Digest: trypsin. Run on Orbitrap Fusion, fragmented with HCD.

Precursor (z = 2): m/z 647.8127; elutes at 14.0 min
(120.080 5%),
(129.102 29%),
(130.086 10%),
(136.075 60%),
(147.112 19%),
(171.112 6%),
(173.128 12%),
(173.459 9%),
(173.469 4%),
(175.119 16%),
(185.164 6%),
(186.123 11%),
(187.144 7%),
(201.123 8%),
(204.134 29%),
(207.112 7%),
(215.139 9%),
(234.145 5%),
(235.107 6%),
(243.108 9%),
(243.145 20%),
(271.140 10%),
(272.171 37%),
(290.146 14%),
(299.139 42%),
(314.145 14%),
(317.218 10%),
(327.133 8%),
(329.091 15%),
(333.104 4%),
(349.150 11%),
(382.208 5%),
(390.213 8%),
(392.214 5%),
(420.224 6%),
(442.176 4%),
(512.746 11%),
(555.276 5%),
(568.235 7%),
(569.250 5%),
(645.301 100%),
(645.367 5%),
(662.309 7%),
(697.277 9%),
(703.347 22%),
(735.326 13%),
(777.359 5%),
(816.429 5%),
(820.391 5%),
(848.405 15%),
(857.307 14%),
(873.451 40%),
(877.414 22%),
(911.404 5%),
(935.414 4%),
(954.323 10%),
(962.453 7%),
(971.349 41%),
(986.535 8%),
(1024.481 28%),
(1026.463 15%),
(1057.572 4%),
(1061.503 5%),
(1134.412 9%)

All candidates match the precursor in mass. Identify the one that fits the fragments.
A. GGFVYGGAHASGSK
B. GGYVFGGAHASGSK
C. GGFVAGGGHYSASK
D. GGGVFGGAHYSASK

Answer: D

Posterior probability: 99%
Fragment annotation:
m/z 120.080: immonium F
m/z 129.102: y1-H2O
m/z 130.086: y1-NH3
m/z 136.075: immonium Y
m/z 147.112: y1
m/z 234.145: y2
m/z 243.145: a4
m/z 271.140: b4
m/z 392.214: y4
m/z 512.746: y10++
m/z 555.276: y5
m/z 820.391: y8
m/z 877.414: y9
m/z 1024.481: y10